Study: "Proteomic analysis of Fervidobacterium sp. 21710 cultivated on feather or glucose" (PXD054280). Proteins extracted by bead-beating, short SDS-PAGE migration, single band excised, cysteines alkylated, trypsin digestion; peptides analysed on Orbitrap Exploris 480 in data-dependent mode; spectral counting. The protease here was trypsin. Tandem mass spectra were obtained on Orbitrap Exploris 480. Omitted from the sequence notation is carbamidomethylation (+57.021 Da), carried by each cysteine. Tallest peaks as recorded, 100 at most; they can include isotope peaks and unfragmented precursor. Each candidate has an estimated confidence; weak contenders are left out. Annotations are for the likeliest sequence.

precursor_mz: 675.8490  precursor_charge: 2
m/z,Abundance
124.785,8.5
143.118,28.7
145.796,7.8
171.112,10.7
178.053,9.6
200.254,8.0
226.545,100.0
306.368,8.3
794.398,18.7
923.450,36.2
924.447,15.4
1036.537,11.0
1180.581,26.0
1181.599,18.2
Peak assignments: 794.398 y(6), 923.450 y(7), 1036.537 y(8), 1180.581 y(10), 171.112 b(2), 143.118 a(2), 924.447 y(7) isotope
Assignment: VAGSIEYDEVIR (90%)
Modifications: none; Bonds covered: 4 of 11; Termini: one end was not made by the enzyme; Order taken from the database: V1-A2, G3-S4, Y7-R12